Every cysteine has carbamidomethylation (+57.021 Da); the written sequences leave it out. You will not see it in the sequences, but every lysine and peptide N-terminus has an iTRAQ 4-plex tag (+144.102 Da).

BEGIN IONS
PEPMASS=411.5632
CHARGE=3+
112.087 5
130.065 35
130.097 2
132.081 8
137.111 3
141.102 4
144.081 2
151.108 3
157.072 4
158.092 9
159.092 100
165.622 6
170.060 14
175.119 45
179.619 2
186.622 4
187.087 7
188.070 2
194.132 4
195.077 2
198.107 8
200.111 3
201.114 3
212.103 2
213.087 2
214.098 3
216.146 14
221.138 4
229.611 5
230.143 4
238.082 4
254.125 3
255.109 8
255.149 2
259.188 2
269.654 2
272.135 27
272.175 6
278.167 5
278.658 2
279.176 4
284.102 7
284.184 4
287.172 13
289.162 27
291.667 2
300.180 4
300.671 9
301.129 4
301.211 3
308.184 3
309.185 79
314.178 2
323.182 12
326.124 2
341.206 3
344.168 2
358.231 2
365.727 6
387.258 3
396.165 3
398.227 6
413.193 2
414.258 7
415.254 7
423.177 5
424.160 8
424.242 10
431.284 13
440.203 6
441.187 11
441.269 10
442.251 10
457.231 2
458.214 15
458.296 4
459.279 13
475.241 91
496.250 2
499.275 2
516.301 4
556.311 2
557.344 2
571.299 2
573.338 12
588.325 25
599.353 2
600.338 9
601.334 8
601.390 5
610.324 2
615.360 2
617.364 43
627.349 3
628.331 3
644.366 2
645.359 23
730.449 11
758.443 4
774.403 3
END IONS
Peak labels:
175.119  y1 +R
289.162  y2 +N
475.241  y3 +W
588.325  y4 +I
774.403  y5 +W
301.211  b1 +R
151.108  b1^2
358.231  b2 +G
179.619  b2^2
459.279  b3 +T
230.143  b3^2
645.359  b4 +W
323.182  b4^2
758.443  b5 +I
158.092  y1-NH3
272.135  y2-NH3
457.231  y3-H2O
458.214  y3-NH3
229.611  y3-NH3^2
571.299  y4-NH3
341.206  b2-NH3
441.269  b3-H2O
442.251  b3-NH3
221.138  b3-H2O^2
627.349  b4-H2O
628.331  b4-NH3
314.178  b4-H2O^2
431.284  a3
617.364  a4
730.449  a5
301.129  int WN
112.087  Imm-R-NH3
159.092  Imm-W
Putative peptide: RGTWIWNR
Confidence in the match: 0.99
Modified residues: only the fixed ones; Mass error: -1.5 ppm; Intensity explained: 55%; Cleavages seen: 7 of 7; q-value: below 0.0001; Order taken from the database: none

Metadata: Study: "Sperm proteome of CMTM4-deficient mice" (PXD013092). The sample derives from Mus musculus. The sample: material: sperm; itraq mix: Cmtm4 knockout and wild type. The enzyme used for digestion was trypsin. These spectra were measured on Q Exactive.